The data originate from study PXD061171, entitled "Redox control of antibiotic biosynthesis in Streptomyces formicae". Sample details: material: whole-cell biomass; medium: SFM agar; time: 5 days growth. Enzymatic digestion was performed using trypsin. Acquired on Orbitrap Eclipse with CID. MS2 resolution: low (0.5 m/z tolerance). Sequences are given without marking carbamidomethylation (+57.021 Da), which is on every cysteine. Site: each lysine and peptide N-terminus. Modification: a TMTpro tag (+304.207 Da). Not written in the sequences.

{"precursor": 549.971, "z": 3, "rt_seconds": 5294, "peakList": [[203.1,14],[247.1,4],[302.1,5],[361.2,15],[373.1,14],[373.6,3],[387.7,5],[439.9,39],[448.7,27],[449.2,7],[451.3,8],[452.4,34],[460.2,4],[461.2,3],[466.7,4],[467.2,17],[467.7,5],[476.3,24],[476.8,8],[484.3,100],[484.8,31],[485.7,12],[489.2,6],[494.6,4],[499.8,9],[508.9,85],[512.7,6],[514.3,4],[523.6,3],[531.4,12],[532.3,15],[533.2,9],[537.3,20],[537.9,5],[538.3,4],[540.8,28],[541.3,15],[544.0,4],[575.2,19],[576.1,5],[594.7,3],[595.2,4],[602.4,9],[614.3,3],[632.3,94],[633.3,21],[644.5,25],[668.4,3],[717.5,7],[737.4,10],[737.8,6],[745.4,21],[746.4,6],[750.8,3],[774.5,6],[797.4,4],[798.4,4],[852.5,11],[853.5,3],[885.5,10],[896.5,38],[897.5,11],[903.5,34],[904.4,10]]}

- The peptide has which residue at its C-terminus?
  Residue: arginine (R).

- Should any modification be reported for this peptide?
  No modifications to list.

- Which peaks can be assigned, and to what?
  y2: 361.2
y3: 460.2
y4: 575.2
y5: 632.3
y6: 745.4
y6++: 373.1
b2: 531.4
b3: 602.4
b4: 717.5
b5: 774.5
b6: 903.5
b6++: 452.4
b7++: 508.9
b8++: 537.3
b10++: 644.5
b11++: 737.4
y5-H2O: 614.3
b6-H2O: 885.5
b7-H2O++: 499.8
y4 iso1: 576.1
y5 iso1: 633.3
b6 iso1: 904.4

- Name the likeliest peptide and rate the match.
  {"LIADGELGDVWR": 0.99}

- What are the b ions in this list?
  b2, b3, b4, b5, b6, b7, b8, b10 and b11.